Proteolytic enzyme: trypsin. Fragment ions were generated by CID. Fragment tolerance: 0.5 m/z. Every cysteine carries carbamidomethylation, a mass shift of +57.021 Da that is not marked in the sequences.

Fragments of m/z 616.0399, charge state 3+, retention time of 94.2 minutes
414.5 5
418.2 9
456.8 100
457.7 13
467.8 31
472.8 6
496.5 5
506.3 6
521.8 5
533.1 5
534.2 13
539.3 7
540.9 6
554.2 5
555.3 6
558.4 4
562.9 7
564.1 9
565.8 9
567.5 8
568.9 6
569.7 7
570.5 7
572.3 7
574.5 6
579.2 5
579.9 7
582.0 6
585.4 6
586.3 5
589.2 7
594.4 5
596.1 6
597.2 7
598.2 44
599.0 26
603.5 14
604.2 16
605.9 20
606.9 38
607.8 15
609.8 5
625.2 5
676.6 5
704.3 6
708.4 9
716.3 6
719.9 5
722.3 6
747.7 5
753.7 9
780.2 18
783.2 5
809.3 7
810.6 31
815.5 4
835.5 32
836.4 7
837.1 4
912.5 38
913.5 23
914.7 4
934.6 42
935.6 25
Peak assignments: 418.2: b_8^2+, 456.8: y_8^2+, 467.8: b_9^2+, 565.8: b_11^2+, 598.2: y_11^2+, 603.5: y_5, 716.3: y_6, 753.7: y_14^2+, 780.2: b_15^2+, 810.6: y_15^2+, 815.5: y_7, 835.5: b_8, 836.4: b_8 isotope, 912.5: y_8, 913.5: y_8 isotope, 934.6: b_9, 935.6: b_9 isotope
Matches:
  LILVDPALVPVLDEALR [near certain, 99%]
PTMs: none; Monoisotopic mass: 1845.0975 Da; Precursor error: +0.2 ppm; Bonds covered: 9 of 16; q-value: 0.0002; Order taken from the database: V4-P6, A7-L8, D13-A15, L16-R17